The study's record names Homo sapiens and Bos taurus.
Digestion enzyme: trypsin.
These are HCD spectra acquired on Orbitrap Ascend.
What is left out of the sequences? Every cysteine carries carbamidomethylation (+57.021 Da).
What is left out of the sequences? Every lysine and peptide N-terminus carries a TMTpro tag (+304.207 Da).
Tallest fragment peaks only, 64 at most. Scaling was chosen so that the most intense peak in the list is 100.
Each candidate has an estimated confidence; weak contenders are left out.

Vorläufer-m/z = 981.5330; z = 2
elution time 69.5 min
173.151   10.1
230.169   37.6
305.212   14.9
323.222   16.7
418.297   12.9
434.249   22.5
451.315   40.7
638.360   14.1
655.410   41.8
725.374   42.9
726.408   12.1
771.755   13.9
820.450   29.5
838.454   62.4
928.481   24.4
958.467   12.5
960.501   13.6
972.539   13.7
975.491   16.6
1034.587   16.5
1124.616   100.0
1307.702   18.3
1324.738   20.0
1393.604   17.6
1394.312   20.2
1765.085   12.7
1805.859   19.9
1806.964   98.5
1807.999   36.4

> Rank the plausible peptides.
EGFSIPVSADGFK (prob. 99%)

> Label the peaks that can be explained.
* 305.21 = intact tag
* 434.25 = b1
* 451.32 = y1
* 638.36 = b3
* 655.41 = y3
* 725.37 = b4
* 820.45 = b5-H2O
* 838.45 = b5
* 972.54 = precursor-H2O²⁺
* 1034.59 = b7
* 1124.62 = y8
* 1307.70 = b10
* 1324.74 = y10

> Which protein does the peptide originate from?
RanBP2-like and GRIP domain-containing protein 3 (RGPD3, A6NKT7, Homo sapiens), residues 912 to 924 (shared; other genes: 4).

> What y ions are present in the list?
y1, y3, y8 and y10.

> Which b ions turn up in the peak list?
b1, b3, b4, b5, b7 and b10.

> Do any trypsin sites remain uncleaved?
Count: 0.